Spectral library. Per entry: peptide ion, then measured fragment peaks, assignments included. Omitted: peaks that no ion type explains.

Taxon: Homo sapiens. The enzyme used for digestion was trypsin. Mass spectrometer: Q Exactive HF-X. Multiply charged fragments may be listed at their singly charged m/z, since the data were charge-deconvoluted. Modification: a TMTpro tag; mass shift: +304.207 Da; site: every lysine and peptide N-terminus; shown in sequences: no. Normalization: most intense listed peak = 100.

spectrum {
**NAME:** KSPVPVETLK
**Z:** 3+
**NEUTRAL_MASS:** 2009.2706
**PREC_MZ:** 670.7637
│ m/z │ rel. int. │ assignment │
│ 169.134 │ 21 │ PV-CO internal │
│ 197.129 │ 13 │ PV internal │
│ 305.215 │ 26 │ intact tag │
│ 326.171 │ 7 │ PVE internal │
│ 427.220 │ 6 │ PVET internal │
│ 451.321 │ 69 │ y1+ │
│ 461.305 │ 6 │ b3++ │
│ 564.405 │ 25 │ y2+ │
│ 608.900 │ 8 │ b6++ │
│ 665.453 │ 27 │ y3+ │
│ 737.517 │ 20 │ b1+ │
│ 776.486 │ 7 │ y4-H2O+ │
│ 794.497 │ 27 │ y4+ │
│ 824.550 │ 31 │ b2+ │
│ 893.565 │ 7 │ y5+ │
│ 893.607 │ 9 │ a3+ │
│ 972.606 │ 5 │ y6-H2O+ │
│ 990.617 │ 64 │ y6+ │
│ 992.677 │ 80 │ a4+ │
│ 1020.672 │ 100 │ b4+ │
│ 1186.729 │ 6 │ y8+ │
│ 1273.766 │ 7 │ y9+ │
│ 1345.837 │ 11 │ b7+ │
│ 1428.873 │ 5 │ b8-H2O+ │
│ 1446.880 │ 12 │ b8+ │
}
Confidence: 99%

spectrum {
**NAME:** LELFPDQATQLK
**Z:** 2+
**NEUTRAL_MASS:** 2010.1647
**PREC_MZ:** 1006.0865
│ m/z │ rel. int. │ assignment │
│ 120.081 │ 22 │ imm. F │
│ 213.087 │ 7 │ PD internal │
│ 305.214 │ 58 │ intact tag │
│ 341.146 │ 11 │ PDQ internal │
│ 390.304 │ 32 │ a1+ │
│ 412.182 │ 7 │ PDQA internal │
│ 418.299 │ 70 │ b1+ │
│ 451.320 │ 100 │ y1+ │
│ 519.347 │ 8 │ a2+ │
│ 547.341 │ 79 │ b2+ │
│ 564.405 │ 29 │ y2+ │
│ 632.431 │ 12 │ a3+ │
│ 660.426 │ 75 │ b3+ │
│ 675.436 │ 6 │ y3-NH3+ │
│ 692.464 │ 17 │ y3+ │
│ 779.499 │ 25 │ a4+ │
│ 793.511 │ 18 │ y4+ │
│ 807.495 │ 70 │ b4+ │
│ 864.548 │ 8 │ y5+ │
│ 974.593 │ 7 │ y6-H2O+ │
│ 1019.576 │ 20 │ b6+ │
│ 1204.686 │ 54 │ y8+ │
}
Confidence: 99%

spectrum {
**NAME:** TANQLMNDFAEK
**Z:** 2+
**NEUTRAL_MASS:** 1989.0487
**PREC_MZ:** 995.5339
│ m/z │ rel. int. │ assignment │
│ 120.081 │ 18 │ imm. F │
│ 305.214 │ 67 │ intact tag │
│ 406.262 │ 37 │ b1+ │
│ 451.320 │ 100 │ y1+ │
│ 477.300 │ 10 │ b2+ │
│ 580.365 │ 18 │ y2+ │
│ 591.343 │ 27 │ b3+ │
│ 651.402 │ 19 │ y3+ │
│ 691.405 │ 10 │ a4+ │
│ 719.403 │ 44 │ b4+ │
│ 798.471 │ 28 │ y4+ │
│ 804.491 │ 12 │ a5+ │
│ 832.487 │ 39 │ b5+ │
│ 913.491 │ 14 │ y5+ │
│ 963.525 │ 13 │ b6+ │
│ 987.018 │ 12 │ parent-NH3++ │
│ 1077.573 │ 9 │ b7+ │
│ 1158.579 │ 17 │ y7+ │
│ 1192.600 │ 32 │ b8+ │
│ 1539.747 │ 9 │ b11+ │
}
Confidence: 99%